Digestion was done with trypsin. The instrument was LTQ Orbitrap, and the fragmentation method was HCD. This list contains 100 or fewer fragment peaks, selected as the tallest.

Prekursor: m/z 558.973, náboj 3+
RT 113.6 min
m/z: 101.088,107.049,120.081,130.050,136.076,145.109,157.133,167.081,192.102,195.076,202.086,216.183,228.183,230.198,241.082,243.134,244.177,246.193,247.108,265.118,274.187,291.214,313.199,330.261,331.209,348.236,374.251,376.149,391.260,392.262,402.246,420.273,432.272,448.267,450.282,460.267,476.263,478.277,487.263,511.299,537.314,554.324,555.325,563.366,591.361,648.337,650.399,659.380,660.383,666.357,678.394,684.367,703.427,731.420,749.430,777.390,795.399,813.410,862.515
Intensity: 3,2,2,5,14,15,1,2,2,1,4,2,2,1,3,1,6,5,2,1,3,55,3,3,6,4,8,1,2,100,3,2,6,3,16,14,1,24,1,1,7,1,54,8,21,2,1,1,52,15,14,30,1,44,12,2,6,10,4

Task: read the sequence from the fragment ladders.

The precursor's neutral mass is 1673.897 Da, given m/z 558.973 and charge 3+.

The y ladder begins at 19.018 (water plus a proton) and is read from the C-terminus:
y1 291.214: +272.196 = K(+144.10)
y2 392.262: +101.048 = T
y3 555.325: +163.063 = Y
y4 684.367: +129.042 = E
y5 813.410: +129.043 = E
Difference between MH+ and the last y ion: 861.49 = residues not identified by this step

b series, N-terminal residue first, counted from a proton (1.007):
b1 244.177: +243.170 = V with the terminal +144.10
b2 331.209: +87.032 = S
b3 478.277: +147.068 = F
b4 591.361: +113.084 = L/I
b5 678.394: +87.033 = S
b6 749.430: +71.036 = A
b7 862.515: +113.085 = L/I

We match the spectrum to (itraq4)-VSFLSALEEYTK(itraq4), calculated mass 1673.912 Da. The mass differences alone cannot distinguish L from I.

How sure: probable, 90%
What each peak is:
291.214,y1 +K(itraq4)
392.262,y2 +T
555.325,y3 +Y
684.367,y4 +E
813.410,y5 +E
244.177,b1 +(itraq4)-V
331.209,b2 +S
478.277,b3 +F
591.361,b4 +L
678.394,b5 +S
749.430,b6 +A
862.515,b7 +L
274.187,y1-NH3
374.251,y2-H2O
537.314,y3-H2O
666.357,y4-H2O
795.399,y5-H2O
313.199,b2-H2O
460.267,b3-H2O
660.383,b5-H2O
731.420,b6-H2O
216.183,a1
450.282,a3
563.366,a4
650.399,a5
243.134,internal LE
247.108,internal YT-H2O
265.118,internal YT
120.081,imm(F)
136.076,imm(Y)
145.109,whole tag